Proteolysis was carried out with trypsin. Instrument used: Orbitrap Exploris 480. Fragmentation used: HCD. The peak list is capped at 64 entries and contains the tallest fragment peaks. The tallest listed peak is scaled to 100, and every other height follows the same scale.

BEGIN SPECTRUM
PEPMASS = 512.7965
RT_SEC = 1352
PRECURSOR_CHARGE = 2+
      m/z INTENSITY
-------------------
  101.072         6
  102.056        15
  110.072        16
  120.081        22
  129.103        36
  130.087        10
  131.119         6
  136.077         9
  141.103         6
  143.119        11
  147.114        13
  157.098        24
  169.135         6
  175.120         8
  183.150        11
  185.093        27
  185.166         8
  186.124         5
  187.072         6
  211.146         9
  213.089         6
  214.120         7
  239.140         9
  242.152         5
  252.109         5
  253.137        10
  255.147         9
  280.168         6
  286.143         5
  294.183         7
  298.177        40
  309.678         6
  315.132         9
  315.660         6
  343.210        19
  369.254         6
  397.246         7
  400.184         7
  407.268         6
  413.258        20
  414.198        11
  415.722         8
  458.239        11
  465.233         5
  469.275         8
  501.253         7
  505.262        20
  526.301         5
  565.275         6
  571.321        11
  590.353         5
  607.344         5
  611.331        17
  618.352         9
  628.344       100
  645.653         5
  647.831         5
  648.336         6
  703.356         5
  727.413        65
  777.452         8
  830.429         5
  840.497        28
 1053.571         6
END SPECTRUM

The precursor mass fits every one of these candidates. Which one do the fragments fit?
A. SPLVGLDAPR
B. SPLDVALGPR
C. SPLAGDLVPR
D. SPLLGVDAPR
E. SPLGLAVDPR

Choice A (SPLVGLDAPR).

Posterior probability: 0.99
Fragment matches:
628.344: y6
727.413: y7
298.177: b3
840.497: y8
185.093: b2
157.098: a2
343.210: y3
458.239: y4
571.321: y5
183.150: internal PL-CO
211.146: internal PL
255.147: y2-NH3
469.275: y9^2+
175.120: y1
397.246: b4
369.254: a4
187.072: internal DA
280.168: b3-H2O
286.143: internal GLD